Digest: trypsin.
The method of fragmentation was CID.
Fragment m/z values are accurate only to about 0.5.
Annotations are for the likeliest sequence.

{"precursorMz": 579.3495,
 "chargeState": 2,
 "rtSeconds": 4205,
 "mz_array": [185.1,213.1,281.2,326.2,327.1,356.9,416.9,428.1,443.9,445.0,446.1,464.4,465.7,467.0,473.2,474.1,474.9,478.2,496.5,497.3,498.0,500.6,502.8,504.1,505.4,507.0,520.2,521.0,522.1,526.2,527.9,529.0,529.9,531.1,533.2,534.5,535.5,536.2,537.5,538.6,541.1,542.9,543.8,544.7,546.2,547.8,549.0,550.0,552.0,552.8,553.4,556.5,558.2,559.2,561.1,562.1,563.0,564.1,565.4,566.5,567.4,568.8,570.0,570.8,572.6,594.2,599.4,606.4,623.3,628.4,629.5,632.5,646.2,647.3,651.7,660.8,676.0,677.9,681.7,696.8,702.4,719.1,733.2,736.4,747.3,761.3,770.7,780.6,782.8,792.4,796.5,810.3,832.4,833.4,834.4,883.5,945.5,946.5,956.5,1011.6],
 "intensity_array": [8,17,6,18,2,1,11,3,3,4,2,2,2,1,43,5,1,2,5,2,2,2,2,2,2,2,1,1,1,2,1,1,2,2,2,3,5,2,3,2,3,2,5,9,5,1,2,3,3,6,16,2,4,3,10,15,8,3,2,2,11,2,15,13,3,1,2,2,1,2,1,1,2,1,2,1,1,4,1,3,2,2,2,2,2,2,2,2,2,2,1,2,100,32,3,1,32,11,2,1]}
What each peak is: 606.4 [y6], 832.4 [y8 +PE], 416.9 [y8++], 945.5 [y9 +L], 473.2 [y9++], 213.1 [b2 +VL], 326.2 [b3 +L], 185.1 [a2], 833.4 [y8 M+1], 946.5 [y9 M+1]
Leading candidate: VLLPEALFGAK - very high, 99%
Formula: C56H92N12O14
Mass error: -1.0 ppm
Intensity explained: 49%
Cleavages seen: 3 of 10
Observed mass: 1156.684 Da